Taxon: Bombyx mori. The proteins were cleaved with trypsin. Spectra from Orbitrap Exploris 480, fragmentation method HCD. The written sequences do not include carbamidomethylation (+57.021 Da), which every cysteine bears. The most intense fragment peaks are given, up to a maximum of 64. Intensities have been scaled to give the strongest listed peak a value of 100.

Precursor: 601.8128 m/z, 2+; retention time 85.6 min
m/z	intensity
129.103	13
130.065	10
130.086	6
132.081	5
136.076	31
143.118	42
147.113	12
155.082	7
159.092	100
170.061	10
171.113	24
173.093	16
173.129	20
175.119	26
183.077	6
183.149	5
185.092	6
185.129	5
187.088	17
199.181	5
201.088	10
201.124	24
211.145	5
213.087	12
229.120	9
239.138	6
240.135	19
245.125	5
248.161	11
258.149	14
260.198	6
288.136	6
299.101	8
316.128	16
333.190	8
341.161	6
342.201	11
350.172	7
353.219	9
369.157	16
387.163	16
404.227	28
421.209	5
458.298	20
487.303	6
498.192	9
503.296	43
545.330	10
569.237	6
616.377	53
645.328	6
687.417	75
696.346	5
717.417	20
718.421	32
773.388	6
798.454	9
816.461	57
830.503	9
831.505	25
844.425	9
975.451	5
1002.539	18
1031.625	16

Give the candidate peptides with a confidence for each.
  EAWEALVAASR | 0.99

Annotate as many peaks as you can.
159.09 is imm(W), 173.09 is a2, 175.12 is y1, 183.08 is b2-H2O, 185.13 is int AL, 201.09 is b2, 245.13 is y2-NH3, 288.14 is int WE-CO, 316.13 is int WE, 333.19 is y3, 369.16 is b3-H2O, 387.16 is b3, 404.23 is y4, 503.30 is y5, 569.24 is b5-H2O, 616.38 is y6, 687.42 is y7, 798.45 is y8-H2O, 816.46 is y8, 1002.54 is y9
Apparently also in the isolation window: AVSLLTASPLTK/2 at m/z 600.87, with 147.11 is y1, 171.11 is b2, 248.16 is y2, 458.30 is y4, 545.33 is y5, 717.42 is y7, 830.50 is y8